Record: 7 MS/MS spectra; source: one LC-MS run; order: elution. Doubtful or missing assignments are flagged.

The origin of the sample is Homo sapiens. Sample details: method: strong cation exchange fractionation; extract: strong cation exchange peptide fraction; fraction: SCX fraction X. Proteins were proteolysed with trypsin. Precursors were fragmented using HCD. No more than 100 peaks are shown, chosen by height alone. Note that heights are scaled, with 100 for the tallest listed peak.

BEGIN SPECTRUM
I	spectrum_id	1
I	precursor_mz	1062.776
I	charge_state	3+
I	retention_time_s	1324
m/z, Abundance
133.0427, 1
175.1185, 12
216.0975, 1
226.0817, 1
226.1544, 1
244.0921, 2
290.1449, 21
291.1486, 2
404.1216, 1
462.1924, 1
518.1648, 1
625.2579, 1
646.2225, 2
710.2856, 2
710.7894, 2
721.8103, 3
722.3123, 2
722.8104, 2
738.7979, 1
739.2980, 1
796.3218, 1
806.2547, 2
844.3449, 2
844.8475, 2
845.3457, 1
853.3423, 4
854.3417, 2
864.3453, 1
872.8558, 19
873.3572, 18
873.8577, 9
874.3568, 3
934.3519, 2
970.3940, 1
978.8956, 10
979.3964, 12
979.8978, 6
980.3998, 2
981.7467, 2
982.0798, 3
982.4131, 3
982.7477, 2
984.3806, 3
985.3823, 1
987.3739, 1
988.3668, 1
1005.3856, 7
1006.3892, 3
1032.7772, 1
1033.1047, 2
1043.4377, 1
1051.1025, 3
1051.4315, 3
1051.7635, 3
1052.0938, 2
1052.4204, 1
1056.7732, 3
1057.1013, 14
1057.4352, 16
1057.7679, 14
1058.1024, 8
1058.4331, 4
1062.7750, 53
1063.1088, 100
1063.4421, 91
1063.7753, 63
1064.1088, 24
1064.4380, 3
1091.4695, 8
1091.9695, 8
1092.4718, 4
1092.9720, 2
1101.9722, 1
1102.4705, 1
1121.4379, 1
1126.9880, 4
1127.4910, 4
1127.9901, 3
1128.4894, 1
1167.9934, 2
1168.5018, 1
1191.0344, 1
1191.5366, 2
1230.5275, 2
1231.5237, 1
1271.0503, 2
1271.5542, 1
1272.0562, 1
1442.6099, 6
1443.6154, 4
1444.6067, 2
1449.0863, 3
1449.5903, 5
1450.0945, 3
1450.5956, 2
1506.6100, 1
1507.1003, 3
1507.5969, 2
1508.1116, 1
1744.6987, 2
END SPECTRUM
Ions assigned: y1+ at 175.1185; y2+ at 290.1449; y4+ at 462.1924; y5+ at 625.2579; y6+ at 739.2980; y7+ at 796.3218; y8+ at 853.3423; y9+ at 984.3806; y10+ at 1121.4379; y14++ at 710.2856; y15++ at 738.7979; y18++ at 844.3449; y19+ at 1744.6987; y19++ at 872.8558; y21++ at 978.8956; y23++ at 1091.4695; y24++ at 1126.9880; y25++ at 1191.0344; y26++ at 1271.0503; y29+++ at 981.7467; b2+ at 244.0921; b3+ at 404.1216; b4+ at 518.1648; b5+ at 646.2225; b6+ at 806.2547; b7+ at 934.3519; b8+ at 1005.3856; b10+ at 1230.5275; b12+ at 1442.6099; b12++ at 721.8103; b22++ at 1101.9722; b29++ at 1449.0863; b30++ at 1506.6100; y19-NH3++ at 864.3453; b2-H2O+ at 226.0817; b8-H2O+ at 987.3739; b8-NH3+ at 988.3668; a2+ at 216.0975; precursor-H2O+++ at 1056.7732; precursor-NH3+++ at 1057.1013; precursor+++ at 1062.7750; int. PK at 226.1544; Imm-C(cam) at 133.0427; y2+ isotope at 291.1486; y14++ isotope at 710.7894; b12++ isotope at 722.3123; b12++ 2nd isotope at 722.8104; y18++ isotope at 844.8475; y18++ 2nd isotope at 845.3457; y8+ isotope at 854.3417; y19++ isotope at 873.3572; y19++ 2nd isotope at 873.8577; y19++ 3rd isotope at 874.3568; y21++ isotope at 979.3964; y21++ 2nd isotope at 979.8978; y21++ 3rd isotope at 980.3998; y29+++ isotope at 982.0798; y29+++ 2nd isotope at 982.4131; y29+++ 3rd isotope at 982.7477; y9+ isotope at 985.3823; b8+ isotope at 1006.3892; precursor-NH3+++ isotope at 1057.4352; precursor-NH3+++ 2nd isotope at 1057.7679; precursor-NH3+++ 3rd isotope at 1058.1024; precursor+++ isotope at 1063.1088; precursor+++ 2nd isotope at 1063.4421; precursor+++ 3rd isotope at 1063.7753; y23++ isotope at 1091.9695; y23++ 2nd isotope at 1092.4718; y23++ 3rd isotope at 1092.9720; b22++ isotope at 1102.4705; y24++ isotope at 1127.4910; y24++ 2nd isotope at 1127.9901; y24++ 3rd isotope at 1128.4894; y25++ isotope at 1191.5366; b10+ isotope at 1231.5237; y26++ isotope at 1271.5542; y26++ 2nd isotope at 1272.0562; b12+ isotope at 1443.6154; b12+ 2nd isotope at 1444.6067; b29++ isotope at 1449.5903; b29++ 2nd isotope at 1450.0945; b29++ 3rd isotope at 1450.5956; b30++ isotope at 1507.1003; b30++ 2nd isotope at 1507.5969; b30++ 3rd isotope at 1508.1116
Candidates:
1. NEC(cam)NQC(cam)KAPKPDGPGGGPGGSHMGGNYGDDR | 0.99

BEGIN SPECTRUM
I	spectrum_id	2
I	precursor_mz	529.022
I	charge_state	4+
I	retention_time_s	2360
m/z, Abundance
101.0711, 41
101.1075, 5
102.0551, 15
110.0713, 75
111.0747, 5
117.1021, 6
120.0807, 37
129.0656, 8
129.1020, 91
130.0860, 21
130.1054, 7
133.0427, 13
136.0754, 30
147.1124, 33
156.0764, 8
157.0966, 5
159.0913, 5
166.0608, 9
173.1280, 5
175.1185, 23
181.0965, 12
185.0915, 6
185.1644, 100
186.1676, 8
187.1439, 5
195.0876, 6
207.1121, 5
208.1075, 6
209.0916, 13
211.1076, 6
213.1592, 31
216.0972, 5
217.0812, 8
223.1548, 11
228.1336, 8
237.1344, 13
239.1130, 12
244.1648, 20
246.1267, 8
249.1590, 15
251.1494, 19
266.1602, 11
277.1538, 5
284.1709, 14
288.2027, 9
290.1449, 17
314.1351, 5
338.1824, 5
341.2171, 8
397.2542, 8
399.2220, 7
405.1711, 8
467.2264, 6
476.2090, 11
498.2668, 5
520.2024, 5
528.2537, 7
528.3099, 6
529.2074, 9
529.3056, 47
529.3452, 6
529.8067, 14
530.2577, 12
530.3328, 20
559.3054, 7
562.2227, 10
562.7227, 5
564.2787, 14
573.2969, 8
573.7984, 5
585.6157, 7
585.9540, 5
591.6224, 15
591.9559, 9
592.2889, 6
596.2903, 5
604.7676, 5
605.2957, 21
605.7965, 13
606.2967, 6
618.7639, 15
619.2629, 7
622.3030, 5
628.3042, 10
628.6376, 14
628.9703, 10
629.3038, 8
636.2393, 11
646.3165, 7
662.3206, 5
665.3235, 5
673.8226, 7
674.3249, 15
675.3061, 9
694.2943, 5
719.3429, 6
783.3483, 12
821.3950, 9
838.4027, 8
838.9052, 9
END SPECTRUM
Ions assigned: y1+ at 147.1124; y2+ at 284.1709; y3+ at 397.2542; y10++ at 605.2957; y11++ at 673.8226; y14++ at 838.4027; y15+++ at 591.6224; b2+ at 213.1592; b3+ at 341.2171; y1-H2O+ at 129.1020; y1-NH3+ at 130.0860; y2-H2O+ at 266.1602; y10-CH4SO++ at 573.2969; y10-H2O++ at 596.2903; a2+ at 185.1644; int. PSE at 314.1351; int. THV at 338.1824; int. SELH at 467.2264; int. PSELH at 564.2787; Imm-Q at 101.0711; Imm-K at 101.1075; Imm-E at 102.0551; Imm-H at 110.0713; Imm-C(cam) at 133.0427; Imm-H isotope at 111.0747; y1-H2O+ isotope at 130.1054; a2+ isotope at 186.1676; y10-CH4SO++ isotope at 573.7984; y15+++ isotope at 591.9559; y15+++ 2nd isotope at 592.2889; y10++ isotope at 605.7965; y10++ 2nd isotope at 606.2967; y14++ isotope at 838.9052
Candidates:
1. LVQPSELHPM(ox)AC(cam)THVLHK | 0.90

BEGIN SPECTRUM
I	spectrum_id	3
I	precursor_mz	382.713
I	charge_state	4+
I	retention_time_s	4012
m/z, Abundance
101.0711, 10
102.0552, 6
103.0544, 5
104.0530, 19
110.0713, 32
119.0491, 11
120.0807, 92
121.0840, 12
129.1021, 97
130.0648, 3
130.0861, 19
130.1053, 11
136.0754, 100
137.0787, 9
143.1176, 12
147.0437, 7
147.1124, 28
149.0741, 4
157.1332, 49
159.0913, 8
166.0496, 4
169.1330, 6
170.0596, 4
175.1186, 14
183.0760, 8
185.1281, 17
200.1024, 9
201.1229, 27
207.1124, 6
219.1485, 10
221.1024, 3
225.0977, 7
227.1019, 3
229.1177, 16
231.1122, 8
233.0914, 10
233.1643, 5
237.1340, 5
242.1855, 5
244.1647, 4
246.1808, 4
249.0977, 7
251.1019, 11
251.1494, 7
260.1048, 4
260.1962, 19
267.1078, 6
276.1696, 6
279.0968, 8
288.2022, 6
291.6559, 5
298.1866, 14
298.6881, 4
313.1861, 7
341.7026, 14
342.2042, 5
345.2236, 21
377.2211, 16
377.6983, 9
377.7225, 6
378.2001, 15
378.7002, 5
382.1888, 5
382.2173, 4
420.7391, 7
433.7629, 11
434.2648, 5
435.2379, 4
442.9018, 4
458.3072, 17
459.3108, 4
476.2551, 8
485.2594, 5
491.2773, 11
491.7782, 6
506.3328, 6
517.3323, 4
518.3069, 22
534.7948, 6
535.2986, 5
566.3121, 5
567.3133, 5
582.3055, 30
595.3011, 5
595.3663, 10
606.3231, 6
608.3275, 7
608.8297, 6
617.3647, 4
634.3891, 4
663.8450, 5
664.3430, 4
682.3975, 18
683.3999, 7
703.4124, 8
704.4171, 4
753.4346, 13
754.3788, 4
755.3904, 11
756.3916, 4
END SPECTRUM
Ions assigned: y1+ at 147.1124; y2+ at 260.1962; y4+ at 517.3323; y5+ at 703.4124; y6++ at 420.7391; y7++ at 485.2594; y8++ at 534.7948; y9++ at 608.3275; b2+ at 185.1281; b3+ at 313.1861; y1-H2O+ at 129.1021; y1-NH3+ at 130.0861; y2-H2O+ at 242.1855; y7-H2O++ at 476.2551; y10-NH3++ at 663.8450; a2+ at 157.1332; Imm-Q at 101.0711; Imm-E at 102.0552; Imm-H at 110.0713; Imm-F at 120.0807; Imm-W at 159.0913; Imm-F isotope at 121.0840; y1-H2O+ isotope at 130.1053; y8++ isotope at 535.2986; y9++ isotope at 608.8297; y10-NH3++ isotope at 664.3430; y5+ isotope at 704.4171
Candidates:
1. LAQFVEHWKELK | 0.55
2. LAQFVEHWEKLK | 0.35
Another sequence also explains some of the peaks.

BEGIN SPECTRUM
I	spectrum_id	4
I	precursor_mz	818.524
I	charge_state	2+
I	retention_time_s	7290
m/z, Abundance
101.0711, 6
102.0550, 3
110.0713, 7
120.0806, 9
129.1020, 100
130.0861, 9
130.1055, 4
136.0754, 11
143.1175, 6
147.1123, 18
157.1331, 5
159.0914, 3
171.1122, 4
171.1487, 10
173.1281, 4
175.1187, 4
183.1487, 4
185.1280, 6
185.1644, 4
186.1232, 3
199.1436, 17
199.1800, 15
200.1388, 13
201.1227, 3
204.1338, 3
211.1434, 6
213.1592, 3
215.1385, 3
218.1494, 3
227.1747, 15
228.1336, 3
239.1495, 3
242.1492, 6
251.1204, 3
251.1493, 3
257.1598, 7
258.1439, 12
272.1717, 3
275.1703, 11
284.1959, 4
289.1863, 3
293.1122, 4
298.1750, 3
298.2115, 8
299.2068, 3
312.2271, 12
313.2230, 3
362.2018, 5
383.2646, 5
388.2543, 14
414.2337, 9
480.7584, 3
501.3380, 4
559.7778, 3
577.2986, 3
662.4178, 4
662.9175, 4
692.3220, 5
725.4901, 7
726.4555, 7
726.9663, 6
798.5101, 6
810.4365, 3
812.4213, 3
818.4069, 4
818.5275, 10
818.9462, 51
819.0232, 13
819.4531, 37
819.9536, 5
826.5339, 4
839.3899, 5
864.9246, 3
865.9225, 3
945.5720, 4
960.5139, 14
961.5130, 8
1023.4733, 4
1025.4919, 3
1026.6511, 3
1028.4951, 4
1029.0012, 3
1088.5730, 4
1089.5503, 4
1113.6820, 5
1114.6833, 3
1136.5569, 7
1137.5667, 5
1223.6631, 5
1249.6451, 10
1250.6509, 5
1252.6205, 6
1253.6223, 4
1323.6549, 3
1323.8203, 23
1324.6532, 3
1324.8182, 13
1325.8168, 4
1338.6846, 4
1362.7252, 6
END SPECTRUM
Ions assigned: y1+ at 147.1123; y2+ at 218.1494; y3+ at 289.1863; y7+ at 725.4901; y8+ at 826.5339; y10+ at 1026.6511; y11+ at 1113.6820; y13+ at 1323.8203; y13++ at 662.4178; y14++ at 726.4555; b2+ at 185.1280; b3+ at 313.2230; y1-H2O+ at 129.1020; y1-NH3+ at 130.0861; y2-H2O+ at 200.1388; y2-NH3+ at 201.1227; a2+ at 157.1331; precursor++ at 818.5275; y1-H2O+ isotope at 130.1055; y13++ isotope at 662.9175; precursor++ isotope at 819.0232; y11+ isotope at 1114.6833; y13+ isotope at 1324.8182; y13+ 2nd isotope at 1325.8168
Candidates:
1. LAKPLSSLTPLIIAAK | 0.99
Likely interfering peptide: KGIDYDFPSLILQK, charge 2, m/z 818.95; its peaks: b2+ at 186.1232; y2+ at 275.1703; b3+ at 299.2068; y3+ at 388.2543; b4+ at 414.2337; y4+ at 501.3380; b5+ at 577.2986; b6+ at 692.3220; y7+ at 798.5101; b7+ at 839.3899; y8+ at 945.5720; b9+ at 1023.4733; b10+ at 1136.5569; y10+ at 1223.6631; b11+ at 1249.6451; y11+ at 1338.6846; b12+ at 1362.7252

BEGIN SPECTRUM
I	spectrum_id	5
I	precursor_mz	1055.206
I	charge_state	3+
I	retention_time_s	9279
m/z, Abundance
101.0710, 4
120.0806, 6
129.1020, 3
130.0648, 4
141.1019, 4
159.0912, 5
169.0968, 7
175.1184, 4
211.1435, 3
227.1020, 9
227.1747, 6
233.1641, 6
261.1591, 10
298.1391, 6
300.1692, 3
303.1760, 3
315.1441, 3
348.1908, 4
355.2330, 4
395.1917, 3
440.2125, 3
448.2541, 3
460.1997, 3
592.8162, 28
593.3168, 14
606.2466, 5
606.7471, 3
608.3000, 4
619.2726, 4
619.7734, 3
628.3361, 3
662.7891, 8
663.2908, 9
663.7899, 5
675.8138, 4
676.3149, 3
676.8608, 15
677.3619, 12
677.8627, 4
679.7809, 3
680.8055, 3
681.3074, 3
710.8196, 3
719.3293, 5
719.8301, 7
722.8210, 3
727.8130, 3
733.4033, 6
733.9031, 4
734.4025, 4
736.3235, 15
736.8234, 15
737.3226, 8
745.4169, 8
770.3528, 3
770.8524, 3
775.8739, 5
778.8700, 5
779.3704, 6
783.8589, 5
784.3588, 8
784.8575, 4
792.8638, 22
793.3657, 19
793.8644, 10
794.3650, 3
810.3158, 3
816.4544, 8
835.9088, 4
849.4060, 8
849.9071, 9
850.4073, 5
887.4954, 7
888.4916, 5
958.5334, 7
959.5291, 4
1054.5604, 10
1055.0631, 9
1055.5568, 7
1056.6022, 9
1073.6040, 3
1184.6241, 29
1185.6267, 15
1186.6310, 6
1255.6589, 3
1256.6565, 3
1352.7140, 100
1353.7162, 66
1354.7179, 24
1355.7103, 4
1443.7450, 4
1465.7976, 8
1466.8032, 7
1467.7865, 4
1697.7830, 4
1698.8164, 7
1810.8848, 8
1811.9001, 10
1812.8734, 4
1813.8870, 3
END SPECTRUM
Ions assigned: y1+ at 175.1184; y7+ at 745.4169; y8+ at 816.4544; y9+ at 887.4954; y10+ at 958.5334; y12+ at 1184.6241; y12++ at 592.8162; y13+ at 1255.6589; y13++ at 628.3361; y14+ at 1352.7140; y14++ at 676.8608; y15+ at 1465.7976; y15++ at 733.4033; b2+ at 261.1591; b3+ at 348.1908; b12++ at 736.3235; b13++ at 792.8638; b14++ at 849.4060; b15+ at 1810.8848; b11-H2O++ at 663.2908; b12-NH3++ at 727.8130; b13-H2O++ at 783.8589; b13-NH3++ at 784.3588; a2+ at 233.1641; int. PA-CO at 141.1019; int. PA at 169.0968; int. LP at 211.1435; int. PE at 227.1020; int. LL at 227.1747; int. APE at 298.1391; int. WQ at 315.1441; int. QLL at 355.2330; int. PAPE at 395.1917; int. PEAAA at 440.2125; Imm-Q at 101.0710; Imm-F at 120.0806; Imm-W at 159.0912; y12++ isotope at 593.3168; b11-H2O++ isotope at 663.7899; y14++ isotope at 677.3619; y14++ 2nd isotope at 677.8627; y15++ isotope at 733.9031; y15++ 2nd isotope at 734.4025; b12++ isotope at 736.8234; b12++ 2nd isotope at 737.3226; b13-NH3++ isotope at 784.8575; b13++ isotope at 793.3657; b13++ 2nd isotope at 793.8644; b13++ 3rd isotope at 794.3650; b14++ isotope at 849.9071; b14++ 2nd isotope at 850.4073; y9+ isotope at 888.4916; y10+ isotope at 959.5291; y12+ isotope at 1185.6267; y12+ 2nd isotope at 1186.6310; y13+ isotope at 1256.6565; y14+ isotope at 1353.7162; y14+ 2nd isotope at 1354.7179; y14+ 3rd isotope at 1355.7103; y15+ isotope at 1466.8032; b15+ isotope at 1811.9001
Candidates:
1. FLSPEQHAC(cam)SWQLLLPAPEAAAGSELALR selected as M+1 | 0.90

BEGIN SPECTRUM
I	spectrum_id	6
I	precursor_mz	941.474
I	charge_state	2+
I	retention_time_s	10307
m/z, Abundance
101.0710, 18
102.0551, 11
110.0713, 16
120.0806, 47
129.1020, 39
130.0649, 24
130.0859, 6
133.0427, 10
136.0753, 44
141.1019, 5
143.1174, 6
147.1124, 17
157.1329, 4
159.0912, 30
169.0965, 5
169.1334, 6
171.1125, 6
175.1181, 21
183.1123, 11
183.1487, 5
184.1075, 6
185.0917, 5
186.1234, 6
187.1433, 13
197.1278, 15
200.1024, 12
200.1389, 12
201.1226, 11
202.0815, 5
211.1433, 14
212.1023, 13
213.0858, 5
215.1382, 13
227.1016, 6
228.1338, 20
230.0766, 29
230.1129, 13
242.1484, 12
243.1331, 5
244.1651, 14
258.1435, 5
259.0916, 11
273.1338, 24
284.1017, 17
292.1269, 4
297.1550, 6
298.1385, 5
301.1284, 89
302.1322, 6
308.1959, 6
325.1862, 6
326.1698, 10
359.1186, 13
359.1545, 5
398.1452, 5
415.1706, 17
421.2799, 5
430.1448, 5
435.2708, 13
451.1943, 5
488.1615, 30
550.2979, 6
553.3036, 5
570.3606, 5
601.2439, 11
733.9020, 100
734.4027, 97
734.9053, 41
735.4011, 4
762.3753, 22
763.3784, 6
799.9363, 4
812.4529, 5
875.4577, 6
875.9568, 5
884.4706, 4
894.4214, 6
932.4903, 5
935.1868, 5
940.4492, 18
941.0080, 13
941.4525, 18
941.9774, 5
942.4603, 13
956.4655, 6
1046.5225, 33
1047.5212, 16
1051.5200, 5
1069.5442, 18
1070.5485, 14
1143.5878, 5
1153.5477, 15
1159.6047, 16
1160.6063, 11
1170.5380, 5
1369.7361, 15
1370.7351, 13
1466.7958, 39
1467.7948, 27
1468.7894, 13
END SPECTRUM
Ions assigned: y1+ at 175.1181; y3+ at 435.2708; y4+ at 550.2979; y6+ at 762.3753; y7+ at 875.4577; y9+ at 1046.5225; y10+ at 1159.6047; y12+ at 1369.7361; y13+ at 1466.7958; y13++ at 733.9020; b2+ at 301.1284; b3+ at 415.1706; b2-NH3+ at 284.1017; b3-NH3+ at 398.1452; a2+ at 273.1338; int. LG-CO at 143.1174; int. LG at 171.1125; int. PL-CO at 183.1487; int. NP-CO at 184.1075; int. PD-CO at 185.0917; int. NL-CO at 200.1389; int. PL at 211.1433; int. NP at 212.1023; int. PD at 213.0858; int. NL at 228.1338; int. PPL at 308.1959; int. NLP at 325.1862; int. LPD at 326.1698; int. PPLL at 421.2799; Imm-F at 120.0806; Imm-W at 159.0912; b2+ isotope at 302.1322; y13++ isotope at 734.4027; y13++ 2nd isotope at 734.9053; y13++ 3rd isotope at 735.4011; y6+ isotope at 763.3784; y9+ isotope at 1047.5212; y10+ isotope at 1160.6063; y12+ isotope at 1370.7351; y13+ isotope at 1467.7948; y13+ 2nd isotope at 1468.7894
Candidates:
1. NWNPPLLGNLPDDFLR selected as M+1 | 0.55
2. NWN(deam)PPLLGNLPDDFLR | 0.30
Deamidation and a 13C precursor both add about 1 Da.

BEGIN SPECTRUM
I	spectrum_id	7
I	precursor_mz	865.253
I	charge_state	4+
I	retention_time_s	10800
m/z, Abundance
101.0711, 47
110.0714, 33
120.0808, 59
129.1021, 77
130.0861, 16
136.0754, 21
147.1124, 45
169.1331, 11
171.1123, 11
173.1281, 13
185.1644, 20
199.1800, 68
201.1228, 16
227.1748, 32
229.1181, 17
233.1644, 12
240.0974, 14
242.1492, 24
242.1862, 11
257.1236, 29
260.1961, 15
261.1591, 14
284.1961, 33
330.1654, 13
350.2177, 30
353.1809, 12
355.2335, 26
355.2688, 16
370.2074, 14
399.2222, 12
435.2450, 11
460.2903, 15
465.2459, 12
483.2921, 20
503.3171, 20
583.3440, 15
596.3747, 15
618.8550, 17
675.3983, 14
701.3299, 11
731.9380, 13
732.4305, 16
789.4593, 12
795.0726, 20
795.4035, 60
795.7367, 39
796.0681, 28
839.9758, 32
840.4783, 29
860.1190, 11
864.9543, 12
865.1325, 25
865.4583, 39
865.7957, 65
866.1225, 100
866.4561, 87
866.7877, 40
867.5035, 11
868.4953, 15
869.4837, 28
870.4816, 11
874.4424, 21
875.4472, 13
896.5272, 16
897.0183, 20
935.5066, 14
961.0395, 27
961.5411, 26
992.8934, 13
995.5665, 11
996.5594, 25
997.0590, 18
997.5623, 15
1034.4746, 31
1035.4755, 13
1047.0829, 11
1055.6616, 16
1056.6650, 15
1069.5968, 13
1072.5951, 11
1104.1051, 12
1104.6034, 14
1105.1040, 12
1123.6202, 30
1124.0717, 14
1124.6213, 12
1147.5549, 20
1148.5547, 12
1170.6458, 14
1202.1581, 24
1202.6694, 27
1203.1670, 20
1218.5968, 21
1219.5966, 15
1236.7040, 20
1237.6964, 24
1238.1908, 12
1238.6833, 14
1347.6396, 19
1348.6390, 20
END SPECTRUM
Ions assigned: y1+ at 147.1124; y2+ at 260.1961; y5+ at 503.3171; y8+ at 867.5035; y9+ at 995.5665; y10+ at 1123.6202; y11+ at 1236.7040; y11++ at 618.8550; y12++ at 675.3983; y13++ at 731.9380; y14++ at 789.4593; y15++ at 839.9758; y16++ at 896.5272; y17++ at 961.0395; y18++ at 996.5594; y19++ at 1047.0829; y20++ at 1104.1051; y22++ at 1202.1581; b2+ at 227.1748; b3+ at 355.2335; b4+ at 483.2921; b5+ at 596.3747; b9+ at 1055.6616; y1-H2O+ at 129.1021; y1-NH3+ at 130.0861; y2-H2O+ at 242.1862; a2+ at 199.1800; int. LTD at 330.1654; int. LQQ at 370.2074; int. FLKA at 460.2903; Imm-Q at 101.0711; Imm-H at 110.0714; Imm-F at 120.0808; y15++ isotope at 840.4783; y17++ isotope at 961.5411; y18++ isotope at 997.0590; y18++ 2nd isotope at 997.5623; b9+ isotope at 1056.6650; y20++ isotope at 1104.6034; y20++ 2nd isotope at 1105.1040; y10+ isotope at 1124.6213; y22++ isotope at 1202.6694; y22++ 2nd isotope at 1203.1670
Candidates:
1. LLQQLFLKAPVNTAELTDLLIQQNHIGSVIK | 0.99